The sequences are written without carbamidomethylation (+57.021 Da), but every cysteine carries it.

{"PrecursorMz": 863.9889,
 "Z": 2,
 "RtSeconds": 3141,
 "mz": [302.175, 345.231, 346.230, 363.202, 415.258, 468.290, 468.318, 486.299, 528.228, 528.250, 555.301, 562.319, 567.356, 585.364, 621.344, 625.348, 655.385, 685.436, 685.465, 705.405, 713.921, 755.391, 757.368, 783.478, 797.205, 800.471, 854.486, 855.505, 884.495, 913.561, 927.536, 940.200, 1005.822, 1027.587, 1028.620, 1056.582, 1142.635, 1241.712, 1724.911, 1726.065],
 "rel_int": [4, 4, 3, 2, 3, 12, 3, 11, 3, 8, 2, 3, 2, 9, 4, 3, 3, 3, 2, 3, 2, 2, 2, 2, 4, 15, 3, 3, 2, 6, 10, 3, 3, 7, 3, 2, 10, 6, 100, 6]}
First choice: STILAVDNLN[Deamidated]GALVLGR (98%)
Calculated mass: 1725.9625 Da
Intensity explained: 38%
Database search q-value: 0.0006
Precursor neutral mass: 1725.963 Da
Stretches of unproven order: S1-I3, G11-V14, L15-R17
Explained peaks: y8 800.471, b5-H2O 468.290, b5 486.299, y11 1142.635, b9 927.536, b6 585.364, y10 1027.587, y12 1241.712, y9 913.561, b3 302.175, y3 345.231, y12^2+ 621.344, b4 415.258, y7 685.436, b6-H2O 567.356

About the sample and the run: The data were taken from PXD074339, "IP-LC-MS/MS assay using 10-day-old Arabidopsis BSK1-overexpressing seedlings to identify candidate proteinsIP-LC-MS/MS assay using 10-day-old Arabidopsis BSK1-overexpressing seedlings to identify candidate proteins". Biological source: Arabidopsis thaliana. Sample details: material: seedlings; time: 10 days; extract: anti-GFP immunoprecipitation. Proteolytic enzyme: trypsin. Spectra were recorded on timsTOF Pro using CID fragmentation.